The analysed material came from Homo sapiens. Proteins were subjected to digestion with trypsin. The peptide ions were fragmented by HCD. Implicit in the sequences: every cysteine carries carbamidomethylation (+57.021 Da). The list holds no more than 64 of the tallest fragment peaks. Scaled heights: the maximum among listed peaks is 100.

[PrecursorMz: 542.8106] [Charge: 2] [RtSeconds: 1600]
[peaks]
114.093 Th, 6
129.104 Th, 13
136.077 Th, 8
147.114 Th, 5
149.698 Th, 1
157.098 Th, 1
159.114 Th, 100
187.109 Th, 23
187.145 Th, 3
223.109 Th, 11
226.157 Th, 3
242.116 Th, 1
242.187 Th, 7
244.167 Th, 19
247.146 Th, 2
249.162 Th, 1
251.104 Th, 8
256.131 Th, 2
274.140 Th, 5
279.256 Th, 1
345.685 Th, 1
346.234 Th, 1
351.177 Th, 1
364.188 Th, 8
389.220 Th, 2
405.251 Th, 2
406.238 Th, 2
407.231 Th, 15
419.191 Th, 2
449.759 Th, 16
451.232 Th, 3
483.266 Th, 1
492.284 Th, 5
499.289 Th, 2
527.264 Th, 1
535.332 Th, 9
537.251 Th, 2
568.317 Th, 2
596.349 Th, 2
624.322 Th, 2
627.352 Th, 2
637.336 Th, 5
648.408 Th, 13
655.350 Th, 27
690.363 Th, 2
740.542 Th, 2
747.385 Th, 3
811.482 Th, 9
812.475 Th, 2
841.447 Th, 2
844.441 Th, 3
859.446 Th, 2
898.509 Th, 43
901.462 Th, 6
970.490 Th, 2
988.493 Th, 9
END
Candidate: SVSYIKYPK, 99%
Modifications: none | Precursor error: +9.4 ppm | Share of listed intensity explained: 78% | Bond coverage: 8 of 8 | Protein: WD repeat-containing protein WRAP73 (WRAP73, Q9P2S5) | Residues: 125-133 | Measured neutral mass: 1083.607 Da | Order taken from the database: none
Identified fragments:
m/z 147.114: y1
m/z 244.167: y2
m/z 407.231: y3
m/z 535.332: y4
m/z 648.408: y5
m/z 811.482: y6
m/z 406.238: y6^2
m/z 898.509: y7
m/z 449.759: y7^2
m/z 499.289: y8^2
m/z 187.109: b2
m/z 274.140: b3
m/z 841.447: b7
m/z 129.104: y1-18
m/z 226.157: y2-18
m/z 389.220: y3-18
m/z 256.131: b3-18
m/z 419.191: b4-18
m/z 159.114: a2
m/z 223.109: internal SY-28
m/z 242.187: internal IK
m/z 251.104: internal SY
m/z 364.188: internal SYI
m/z 405.251: internal YIK
m/z 492.284: internal SYIK
m/z 568.317: internal YIKY
m/z 136.077: Imm-Y